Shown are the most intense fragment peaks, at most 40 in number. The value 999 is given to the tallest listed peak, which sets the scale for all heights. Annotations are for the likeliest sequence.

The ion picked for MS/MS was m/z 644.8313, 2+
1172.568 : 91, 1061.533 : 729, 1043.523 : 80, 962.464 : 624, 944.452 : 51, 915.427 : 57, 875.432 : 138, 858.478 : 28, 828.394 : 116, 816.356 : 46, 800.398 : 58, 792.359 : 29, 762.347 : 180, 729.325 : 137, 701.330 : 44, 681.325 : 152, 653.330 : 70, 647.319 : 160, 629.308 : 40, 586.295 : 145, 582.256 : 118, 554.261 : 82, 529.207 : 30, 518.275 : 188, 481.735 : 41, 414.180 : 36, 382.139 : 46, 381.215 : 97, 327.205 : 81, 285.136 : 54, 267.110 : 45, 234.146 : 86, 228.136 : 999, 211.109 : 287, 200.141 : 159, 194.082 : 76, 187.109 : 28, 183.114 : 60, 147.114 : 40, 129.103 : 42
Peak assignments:
mz,ion
129.103,y1-18
147.114,y1
187.109,int(VS)
200.141,a2
211.109,b2-17
228.136,b2
234.146,y2
267.110,int(EH)
285.136,int(HF)
327.205,b3
381.215,y3
382.139,int(DEH)
414.180,int(EHF)
481.735,y8^2
518.275,y4
529.207,int(DEHF)
586.295,y10-18^2
629.308,y5-18
647.319,y5
762.347,y6
875.432,y7
944.452,y8-18
962.464,y8
1043.523,y9-18
1061.533,y9
1172.568,y10-17
Likeliest peptide: VQVSLDEHFSK [very strong]
Modified residues: none; Monoisotopic mass: 1287.6459 Da; Precursor mass error: +1.7 ppm; Bonds covered: 9 of 10; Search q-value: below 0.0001; Neutral mass: 1287.648 Da; Residues the ladder does not order: V1-Q2

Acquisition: Protease used: trypsin. Mass spectrometer Orbitrap Exploris 480, fragmentation HCD.